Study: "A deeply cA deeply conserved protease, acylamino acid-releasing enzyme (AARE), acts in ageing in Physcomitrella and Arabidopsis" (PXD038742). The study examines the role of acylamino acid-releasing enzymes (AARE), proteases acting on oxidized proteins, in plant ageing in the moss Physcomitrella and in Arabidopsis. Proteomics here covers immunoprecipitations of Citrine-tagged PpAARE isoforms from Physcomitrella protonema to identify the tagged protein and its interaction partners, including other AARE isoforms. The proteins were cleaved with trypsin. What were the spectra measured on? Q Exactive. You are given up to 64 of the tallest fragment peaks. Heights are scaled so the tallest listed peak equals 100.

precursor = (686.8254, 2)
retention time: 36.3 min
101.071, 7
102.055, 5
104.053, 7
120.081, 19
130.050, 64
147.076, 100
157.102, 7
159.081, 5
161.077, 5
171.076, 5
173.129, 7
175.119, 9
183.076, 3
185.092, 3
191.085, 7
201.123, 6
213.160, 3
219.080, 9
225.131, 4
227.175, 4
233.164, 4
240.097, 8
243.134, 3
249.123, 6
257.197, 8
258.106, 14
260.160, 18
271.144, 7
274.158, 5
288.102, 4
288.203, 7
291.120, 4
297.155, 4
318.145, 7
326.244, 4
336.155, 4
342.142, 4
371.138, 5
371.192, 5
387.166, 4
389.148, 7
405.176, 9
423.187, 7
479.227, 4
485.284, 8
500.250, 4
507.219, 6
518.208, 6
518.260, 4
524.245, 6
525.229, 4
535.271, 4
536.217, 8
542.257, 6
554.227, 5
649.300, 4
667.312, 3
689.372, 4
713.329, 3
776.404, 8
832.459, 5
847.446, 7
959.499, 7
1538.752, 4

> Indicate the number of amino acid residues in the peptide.
It contains 13 residues.

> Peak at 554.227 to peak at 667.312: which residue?
Delta = 113.085; match: leucine or isoleucine (L/I) (residue mass 113.084).

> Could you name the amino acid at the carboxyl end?
That is glutamine (Q).

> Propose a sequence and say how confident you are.
#1 MSSTFIGNSTSIQ [99%]

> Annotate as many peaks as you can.
| m/z | ion |
|---|---|
| 147.076 | y1 +Q |
| 260.160 | y2 +I |
| 535.271 | y5 +STS |
| 219.080 | b2 +MS |
| 554.227 | b5 +STF |
| 667.312 | b6 +I |
| 130.050 | y1-NH3 |
| 243.134 | y2-NH3 |
| 288.102 | b3-H2O |
| 389.148 | b4-H2O |
| 536.217 | b5-H2O |
| 649.300 | b6-H2O |
| 191.085 | a2 |
| 173.129 | SI-CO internal |
| 201.123 | SI internal |
| 249.123 | TF internal |
| 318.145 | STF-H2O internal |
| 336.155 | STF internal |
| 423.187 | SSTF internal |
| 101.071 | imm Q |
| 104.053 | imm M |
| 120.081 | imm F |

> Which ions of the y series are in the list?
y1, y2 and y5.

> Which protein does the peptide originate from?
Tubulin beta chain (LOC112282599, A0A2K1KKE2, Physcomitrium patens), residues 449 to 461; the same sequence is also encoded elsewhere (other genes: 7).